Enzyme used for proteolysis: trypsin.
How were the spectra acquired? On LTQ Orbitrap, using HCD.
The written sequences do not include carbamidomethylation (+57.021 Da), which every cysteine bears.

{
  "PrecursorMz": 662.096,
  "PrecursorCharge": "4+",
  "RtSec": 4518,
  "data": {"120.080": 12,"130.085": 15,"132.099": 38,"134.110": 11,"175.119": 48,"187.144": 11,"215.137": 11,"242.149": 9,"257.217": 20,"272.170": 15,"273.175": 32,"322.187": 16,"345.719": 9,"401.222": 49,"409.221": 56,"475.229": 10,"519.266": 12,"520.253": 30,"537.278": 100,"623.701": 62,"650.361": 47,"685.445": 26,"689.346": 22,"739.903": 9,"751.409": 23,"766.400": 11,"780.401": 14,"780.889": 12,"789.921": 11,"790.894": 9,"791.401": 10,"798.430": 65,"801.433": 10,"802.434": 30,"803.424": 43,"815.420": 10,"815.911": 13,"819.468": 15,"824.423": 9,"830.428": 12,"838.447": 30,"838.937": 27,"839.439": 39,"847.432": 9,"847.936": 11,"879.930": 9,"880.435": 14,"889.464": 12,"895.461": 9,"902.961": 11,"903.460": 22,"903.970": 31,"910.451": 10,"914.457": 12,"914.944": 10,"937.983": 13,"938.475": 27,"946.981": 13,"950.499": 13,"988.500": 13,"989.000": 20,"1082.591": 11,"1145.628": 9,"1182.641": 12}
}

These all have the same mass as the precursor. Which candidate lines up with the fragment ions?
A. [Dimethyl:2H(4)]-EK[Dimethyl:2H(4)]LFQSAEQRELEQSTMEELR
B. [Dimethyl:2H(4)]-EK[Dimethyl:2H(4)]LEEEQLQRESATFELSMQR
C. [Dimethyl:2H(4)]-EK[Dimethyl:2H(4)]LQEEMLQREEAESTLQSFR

It's C: [Dimethyl:2H(4)]-EK[Dimethyl:2H(4)]LQEEMLQREEAESTLQSFR. b and y ion matches: 2 for A, 3 for B and 11 for C.

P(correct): 0.90
Fragment ions: 537.28 y4, 409.22 y3, 175.12 y1, 650.36 y5, 520.25 y4-NH3, 838.45 y7, 751.41 y6, 322.19 y2, 120.08 Imm-F, 519.27 y4-H2O, 134.11 a1, 847.94 y14++ M+1, 791.40 y13++ M+1, 895.46 b14-H2O++, 739.90 b11++, 847.43 y14++, 824.42 b20+++, 790.89 y13++